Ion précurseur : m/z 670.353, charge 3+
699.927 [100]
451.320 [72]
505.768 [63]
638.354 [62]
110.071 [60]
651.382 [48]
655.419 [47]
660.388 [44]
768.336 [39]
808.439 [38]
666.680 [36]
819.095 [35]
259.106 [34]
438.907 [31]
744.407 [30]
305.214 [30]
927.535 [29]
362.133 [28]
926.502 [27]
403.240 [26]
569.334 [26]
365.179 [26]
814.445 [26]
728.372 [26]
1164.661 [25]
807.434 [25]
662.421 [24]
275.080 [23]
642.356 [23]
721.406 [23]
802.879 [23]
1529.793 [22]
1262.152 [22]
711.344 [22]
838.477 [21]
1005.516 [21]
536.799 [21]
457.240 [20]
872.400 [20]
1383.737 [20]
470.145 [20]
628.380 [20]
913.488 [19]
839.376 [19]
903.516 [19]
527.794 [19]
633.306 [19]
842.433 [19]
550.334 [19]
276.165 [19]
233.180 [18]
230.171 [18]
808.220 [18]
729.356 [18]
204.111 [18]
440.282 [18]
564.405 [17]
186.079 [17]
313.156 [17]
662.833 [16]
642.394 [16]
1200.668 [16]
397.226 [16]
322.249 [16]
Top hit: [TMTpro]-YTC[Carbamidomethyl]IAGNSC[Carbamidomethyl]NIK[TMTpro]
Confidence in the match: very likely, 90%
Theoretical neutral mass: 2008.0367 Da
Bonds covered: 5 of 11
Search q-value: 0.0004
Measured neutral mass: 2008.037 Da
Explained peaks: 451.320 [y1] | 564.405 [y2] | 838.477 [y4] | 729.356 [b3] | 842.433 [b4] | 711.344 [b3-H2O] | 440.282 [a1] | 814.445 [a4] | 305.214 [tag ion]

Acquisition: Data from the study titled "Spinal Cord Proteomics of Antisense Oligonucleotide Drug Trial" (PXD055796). Sample species: Homo sapiens. Recorded for this sample: run type: fraction series; material: spinal cord tissue; extract: high-pH reversed-phase peptide fraction; fraction: 05. Peptides were produced with trypsin as the protease. Acquisition: HCD on Orbitrap Astral.